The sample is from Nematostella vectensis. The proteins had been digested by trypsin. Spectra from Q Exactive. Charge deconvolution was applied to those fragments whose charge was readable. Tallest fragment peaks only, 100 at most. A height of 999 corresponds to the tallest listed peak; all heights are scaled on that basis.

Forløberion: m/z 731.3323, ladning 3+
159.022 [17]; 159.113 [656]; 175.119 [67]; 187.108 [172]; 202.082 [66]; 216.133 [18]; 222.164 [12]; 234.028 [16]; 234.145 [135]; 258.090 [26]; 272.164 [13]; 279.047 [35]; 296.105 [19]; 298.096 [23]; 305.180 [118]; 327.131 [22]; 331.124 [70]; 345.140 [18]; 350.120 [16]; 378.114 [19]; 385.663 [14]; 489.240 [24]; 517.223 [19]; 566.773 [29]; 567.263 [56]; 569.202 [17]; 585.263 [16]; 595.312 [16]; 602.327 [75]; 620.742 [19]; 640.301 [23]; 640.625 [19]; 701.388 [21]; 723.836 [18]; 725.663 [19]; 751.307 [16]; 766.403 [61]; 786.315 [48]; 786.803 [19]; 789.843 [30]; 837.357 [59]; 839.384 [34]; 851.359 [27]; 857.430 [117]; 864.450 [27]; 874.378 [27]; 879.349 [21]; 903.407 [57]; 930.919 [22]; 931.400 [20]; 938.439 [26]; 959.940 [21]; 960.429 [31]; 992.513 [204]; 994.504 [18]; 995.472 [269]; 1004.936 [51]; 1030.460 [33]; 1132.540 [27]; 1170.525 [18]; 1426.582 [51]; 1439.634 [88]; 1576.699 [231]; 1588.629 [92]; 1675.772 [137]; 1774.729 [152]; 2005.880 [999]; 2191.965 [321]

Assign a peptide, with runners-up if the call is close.
1. SVSNEVHC(cam)FHGGDFSNIASK (prob. 99%)

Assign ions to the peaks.
159.11 [a2], 187.11 [b2], 202.08 [internal-SN], 216.13 [y2-H2O], 234.15 [y2], 298.10 [internal-HC(cam)], 305.18 [y3], 331.12 [internal-SNE], 489.24 [y10-H2O++], 517.22 [b5], 566.77 [y11++], 640.30 [y12++], 725.66 [precursor-NH3+++], 766.40 [y7], 879.35 [b16-NH3++], 938.44 [y9], 959.94 [y17++], 995.47 [y10], 1132.54 [y11], 1426.58 [b13], 1439.63 [y13], 1576.70 [y14], 1675.77 [y15], 1774.73 [b16], 2005.88 [y18]

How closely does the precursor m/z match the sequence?
The computed m/z is 731.3324; the error is therefore -0.1 ppm.

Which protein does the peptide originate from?
Eukaryotic translation initiation factor 2A (NEMVEDRAFT_v1g243561, A7S8G4), residues 145 to 164.

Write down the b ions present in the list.
b2, b5, b13 and b16.